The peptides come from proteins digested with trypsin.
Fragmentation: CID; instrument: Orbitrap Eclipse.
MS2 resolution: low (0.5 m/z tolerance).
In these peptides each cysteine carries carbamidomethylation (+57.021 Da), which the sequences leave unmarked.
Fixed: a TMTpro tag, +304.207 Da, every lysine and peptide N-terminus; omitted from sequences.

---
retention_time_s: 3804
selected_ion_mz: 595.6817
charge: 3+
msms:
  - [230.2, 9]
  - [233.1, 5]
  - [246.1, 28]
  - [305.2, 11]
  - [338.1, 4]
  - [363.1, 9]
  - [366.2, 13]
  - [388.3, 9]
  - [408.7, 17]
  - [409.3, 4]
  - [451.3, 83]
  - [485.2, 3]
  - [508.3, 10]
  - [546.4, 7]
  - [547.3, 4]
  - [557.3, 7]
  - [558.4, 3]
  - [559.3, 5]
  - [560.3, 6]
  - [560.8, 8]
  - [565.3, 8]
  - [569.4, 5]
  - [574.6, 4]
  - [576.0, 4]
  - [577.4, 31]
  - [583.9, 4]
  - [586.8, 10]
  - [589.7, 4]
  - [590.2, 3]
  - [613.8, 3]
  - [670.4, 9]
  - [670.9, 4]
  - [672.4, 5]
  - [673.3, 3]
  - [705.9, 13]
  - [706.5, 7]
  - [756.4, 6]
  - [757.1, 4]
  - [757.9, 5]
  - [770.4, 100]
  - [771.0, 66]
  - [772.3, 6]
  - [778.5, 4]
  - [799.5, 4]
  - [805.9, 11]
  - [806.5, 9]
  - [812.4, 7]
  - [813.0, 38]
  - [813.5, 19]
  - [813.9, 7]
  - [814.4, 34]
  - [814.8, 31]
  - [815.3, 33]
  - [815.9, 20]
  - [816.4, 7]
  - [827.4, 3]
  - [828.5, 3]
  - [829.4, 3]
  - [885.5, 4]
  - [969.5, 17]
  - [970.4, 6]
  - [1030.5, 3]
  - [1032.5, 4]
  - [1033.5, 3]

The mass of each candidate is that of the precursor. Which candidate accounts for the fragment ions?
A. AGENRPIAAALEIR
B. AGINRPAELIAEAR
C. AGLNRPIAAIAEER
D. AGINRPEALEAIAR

B, which is AGINRPAELIAEAR.

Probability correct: 99%
Peak assignments:
  246.1 y2
  408.7 b5 2+
  485.2 y9 2+
  546.4 b3
  559.3 y5
  670.4 b10 2+
  672.4 y6
  770.4 b12 2+
  799.5 b5-NH3
  805.9 b13 2+
  969.5 y9
  970.4 y9 isotope